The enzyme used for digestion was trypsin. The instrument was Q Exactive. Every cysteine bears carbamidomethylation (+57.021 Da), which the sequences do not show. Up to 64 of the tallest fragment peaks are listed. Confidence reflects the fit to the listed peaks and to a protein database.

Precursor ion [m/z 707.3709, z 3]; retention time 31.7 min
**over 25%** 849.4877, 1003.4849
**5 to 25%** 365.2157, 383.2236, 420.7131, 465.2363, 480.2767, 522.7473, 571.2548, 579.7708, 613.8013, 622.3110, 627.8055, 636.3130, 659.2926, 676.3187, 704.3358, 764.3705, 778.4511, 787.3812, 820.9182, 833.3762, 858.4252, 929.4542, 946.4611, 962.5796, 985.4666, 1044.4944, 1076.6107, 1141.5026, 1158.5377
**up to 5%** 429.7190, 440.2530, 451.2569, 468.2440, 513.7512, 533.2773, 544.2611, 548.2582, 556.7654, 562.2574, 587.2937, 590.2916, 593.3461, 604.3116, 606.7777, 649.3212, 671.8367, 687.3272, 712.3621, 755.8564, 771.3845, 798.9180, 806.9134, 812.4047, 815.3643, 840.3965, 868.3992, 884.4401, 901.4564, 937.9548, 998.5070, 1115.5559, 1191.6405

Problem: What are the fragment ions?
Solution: b7-H2O++ at 420.7131 | b7++ at 429.7190 | b8++ at 465.2363 | y4 at 480.2767 | b9-H2O++ at 513.7512 | b9++ at 522.7473 | b4 at 544.2611 | b10-NH3++ at 571.2548 | b10++ at 579.7708 | b11-NH3++ at 627.8055 | b11++ at 636.3130 | b5 at 659.2926 | b12++ at 671.8367 | b14-NH3++ at 755.8564 | b14++ at 764.3705 | y7 at 778.4511 | b6 at 787.3812 | b15-NH3++ at 812.4047 | b15++ at 820.9182 | b7-H2O at 840.3965 | y8 at 849.4877 | b7 at 858.4252 | b8 at 929.4542 | b17++ at 937.9548 | y9 at 962.5796 | b9 at 1044.4944 | y10 at 1076.6107 | b10-NH3 at 1141.5026 | b10 at 1158.5377 | y11 at 1191.6405

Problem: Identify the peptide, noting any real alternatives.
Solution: SWNRDKAADNIAANLYAVK
Probability: 99%
Other contenders: none close

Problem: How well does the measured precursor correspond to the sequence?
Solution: Error +4.6 ppm vs. calculated m/z 707.3676.

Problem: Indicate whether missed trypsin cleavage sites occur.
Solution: Missed sites: 2, after R4 and K6.

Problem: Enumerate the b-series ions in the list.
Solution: b4, b5, b6, b7, b8, b9, b10, b11, b12, b14, b15 and b17.

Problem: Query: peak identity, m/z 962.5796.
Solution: The peak at m/z 962.5796 comes from y9, that is, the last 9 residues (IAANLYAVK), charge 1+.